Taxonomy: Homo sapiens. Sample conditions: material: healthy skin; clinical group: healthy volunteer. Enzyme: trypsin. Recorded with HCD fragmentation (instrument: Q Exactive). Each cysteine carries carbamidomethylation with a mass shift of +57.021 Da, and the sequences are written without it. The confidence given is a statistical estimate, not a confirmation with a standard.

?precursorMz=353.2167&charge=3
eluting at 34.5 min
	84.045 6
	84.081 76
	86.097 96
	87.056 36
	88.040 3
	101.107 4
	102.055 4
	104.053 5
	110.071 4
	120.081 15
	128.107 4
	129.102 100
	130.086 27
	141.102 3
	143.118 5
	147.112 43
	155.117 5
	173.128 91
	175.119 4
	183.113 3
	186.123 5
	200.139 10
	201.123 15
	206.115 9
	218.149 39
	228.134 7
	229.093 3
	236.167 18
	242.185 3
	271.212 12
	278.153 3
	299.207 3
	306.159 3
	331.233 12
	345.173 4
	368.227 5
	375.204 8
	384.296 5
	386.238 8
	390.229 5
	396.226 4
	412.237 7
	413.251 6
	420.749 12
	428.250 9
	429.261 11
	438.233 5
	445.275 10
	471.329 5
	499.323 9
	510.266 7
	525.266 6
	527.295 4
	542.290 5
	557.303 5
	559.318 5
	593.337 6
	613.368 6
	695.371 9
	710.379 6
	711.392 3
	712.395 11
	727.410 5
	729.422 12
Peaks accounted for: 147.112 (y1); 218.149 (y2); 331.233 (y3); 445.275 (y4); 559.318 (y5); 729.422 (y7); 429.261 (y8^2); 201.123 (b2); 386.238 (b4); 499.323 (b5); 613.368 (b6); 727.410 (b7); 420.749 (b8^2); 129.102 (y1-18); 130.086 (y1-17); 200.139 (y2-18); 428.250 (y4-17); 542.290 (y5-17); 712.395 (y7-17); 183.113 (b2-18); 368.227 (b4-18); 710.379 (b7-17); 412.237 (b8-17^2); 173.128 (a2); 471.329 (a5); 186.123 (int(KG)); 228.134 (int(LN)); 229.093 (int(NN)); 242.185 (int(LK)); 299.207 (int(LKG)); 413.251 (int(KGLN)); 84.081 (imm K-17); 86.097 (imm L/I); 87.056 (imm N); 101.107 (imm K)
Possible identities:
  SLKGLNNLAK | 0.99
Formula: C46H84N14O14
Calculated mass: 1056.6291 Da
Mass error: -0.8 ppm
Protein: Decorin (DCN, P07585)
Residues: 240-249
Species: Homo sapiens
Precursor neutral mass: 1056.628 Da
Termini: one end was not made by the enzyme
Order not shown by the fragments: S1-L2